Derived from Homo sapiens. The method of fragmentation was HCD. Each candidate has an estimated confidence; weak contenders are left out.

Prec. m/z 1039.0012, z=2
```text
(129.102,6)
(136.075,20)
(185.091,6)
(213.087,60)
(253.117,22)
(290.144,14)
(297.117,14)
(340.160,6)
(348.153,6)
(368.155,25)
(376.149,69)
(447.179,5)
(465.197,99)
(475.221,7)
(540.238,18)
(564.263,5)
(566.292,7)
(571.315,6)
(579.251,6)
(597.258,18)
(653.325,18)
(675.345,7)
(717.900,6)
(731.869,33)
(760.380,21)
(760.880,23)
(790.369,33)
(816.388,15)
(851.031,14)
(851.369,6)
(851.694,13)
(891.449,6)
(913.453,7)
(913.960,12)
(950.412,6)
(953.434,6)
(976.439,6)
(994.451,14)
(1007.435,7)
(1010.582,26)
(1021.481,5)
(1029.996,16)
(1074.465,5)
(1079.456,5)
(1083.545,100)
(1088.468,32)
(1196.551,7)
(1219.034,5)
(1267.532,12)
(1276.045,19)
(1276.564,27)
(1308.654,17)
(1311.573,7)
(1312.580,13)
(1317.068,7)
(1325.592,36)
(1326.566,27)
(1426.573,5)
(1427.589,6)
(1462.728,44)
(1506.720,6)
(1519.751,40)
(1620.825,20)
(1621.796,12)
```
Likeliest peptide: EGAGAATGPGPQPGLYSYIRD [very likely]
Mods: none
Chemical formula: C91H137N25O31
Precursor mass error: -1.6 ppm
Source protein: tRNA (uracil-5-)-methyltransferase homolog A (TRMT2A, Q8IZ69)
Observed mass: 2075.988 Da
Residues the ladder does not order: E1-T7, P9-G10, P11-Q12, P13-L15, Y18-I19, R20-D21
Peak labels: 136.075 Imm-Y, 290.144 y2, 297.117 b4-H2O, 368.155 b5-H2O, 540.238 b7-H2O, 566.292 y4, 597.258 b8-H2O, 653.325 y5, 731.869 y13++, 760.380 y14++, 760.880 y14++ M+1, 816.388 y6, 976.439 b12-H2O, 994.451 b12, 1029.996 parent-H2O++, 1083.545 y9, 1308.654 y11, 1462.728 y13, 1519.751 y14